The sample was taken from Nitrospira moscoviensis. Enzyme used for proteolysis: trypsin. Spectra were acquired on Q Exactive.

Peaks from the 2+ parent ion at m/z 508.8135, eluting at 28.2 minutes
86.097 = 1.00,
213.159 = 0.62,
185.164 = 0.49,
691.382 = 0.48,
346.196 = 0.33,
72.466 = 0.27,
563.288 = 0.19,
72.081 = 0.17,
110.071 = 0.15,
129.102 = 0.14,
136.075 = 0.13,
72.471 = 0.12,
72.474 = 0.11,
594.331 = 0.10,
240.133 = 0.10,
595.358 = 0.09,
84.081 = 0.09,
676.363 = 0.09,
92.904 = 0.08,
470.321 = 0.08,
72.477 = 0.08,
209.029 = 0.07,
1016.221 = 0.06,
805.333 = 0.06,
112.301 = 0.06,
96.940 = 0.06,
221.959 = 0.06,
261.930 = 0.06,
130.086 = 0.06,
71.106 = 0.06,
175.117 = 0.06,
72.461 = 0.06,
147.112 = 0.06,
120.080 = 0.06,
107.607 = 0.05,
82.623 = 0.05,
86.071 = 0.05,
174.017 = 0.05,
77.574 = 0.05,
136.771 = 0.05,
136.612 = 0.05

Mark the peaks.
147.11 y1 +K, 594.33 y5, 691.38 y6 +P, 346.20 y6(2+), 213.16 b2 +IV, 129.10 y1-H2O, 130.09 y1-NH3, 185.16 a2, 72.08 immonium V, 84.08 immonium K-NH3, 86.10 immonium L/I, 136.08 immonium Y

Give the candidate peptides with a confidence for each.
IVIPAGYRK
Conf.: 0.98

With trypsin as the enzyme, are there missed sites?
1, on the C-terminal side of R8.